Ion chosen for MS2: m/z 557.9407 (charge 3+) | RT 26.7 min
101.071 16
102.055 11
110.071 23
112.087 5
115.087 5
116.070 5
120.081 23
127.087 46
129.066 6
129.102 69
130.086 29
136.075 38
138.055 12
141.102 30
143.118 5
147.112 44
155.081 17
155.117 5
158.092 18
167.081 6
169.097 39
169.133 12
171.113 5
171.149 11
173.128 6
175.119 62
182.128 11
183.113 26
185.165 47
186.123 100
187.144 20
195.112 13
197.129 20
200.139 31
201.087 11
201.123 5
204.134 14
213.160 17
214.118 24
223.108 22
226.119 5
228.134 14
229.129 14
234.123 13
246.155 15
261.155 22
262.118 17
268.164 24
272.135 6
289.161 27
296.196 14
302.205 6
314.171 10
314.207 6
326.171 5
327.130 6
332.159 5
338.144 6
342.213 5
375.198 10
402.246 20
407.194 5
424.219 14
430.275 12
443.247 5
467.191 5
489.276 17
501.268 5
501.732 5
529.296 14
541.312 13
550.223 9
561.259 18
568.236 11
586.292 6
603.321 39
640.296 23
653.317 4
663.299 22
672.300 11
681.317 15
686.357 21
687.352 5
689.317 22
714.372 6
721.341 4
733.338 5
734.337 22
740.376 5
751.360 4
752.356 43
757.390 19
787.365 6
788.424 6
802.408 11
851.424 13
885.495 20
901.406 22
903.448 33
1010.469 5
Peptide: EAHETLAVAM[Oxidation]NSIGGR
Certainty: 99%
Modified residues: oxidation on M10
Chemical formula: C68H114N22O25S
Calculated mass: 1670.8046 Da
Mass error: -2.6 ppm
Bond coverage: 12 of 15
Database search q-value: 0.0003
Protein: glutamate synthase (ferredoxin) (GltX, B7GAZ5)
Residues: 979-994
Observed mass: 1670.800 Da
Residues whose order the peaks leave open: E1-A2, A9-M10
Peak annotations:
175.119	y1
752.356	b7
603.321	y6
289.161	y3
110.071	imm. H
734.337	b7-H2O
686.357	y7-CH4SO
402.246	y4
757.390	y8-CH4SO
158.092	y1-NH3
489.276	y5
681.317	b6
228.134	int(IGG)
851.424	b8
568.236	b5
201.087	b2
102.055	a1
550.223	b5-H2O
272.135	y3-NH3
586.292	y6-NH3
338.144	b3
467.191	b4
112.087	imm. R-NH3
332.159	b6-H2O++
Probable co-eluting peptide: LVTLQADEAR/2 at m/z 558.31, with b2 213.160, y2 246.155, b3 314.207, y3 375.198, y5 561.259, y6 689.317, y7 802.408, y8 903.448

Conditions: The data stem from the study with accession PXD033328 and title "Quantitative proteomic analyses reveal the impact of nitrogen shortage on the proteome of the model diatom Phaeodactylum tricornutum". Organism(s): Phaeodactylum tricornutum. The peptides come from proteins digested with trypsin. Instrument and fragmentation method: Q Exactive HF, HCD.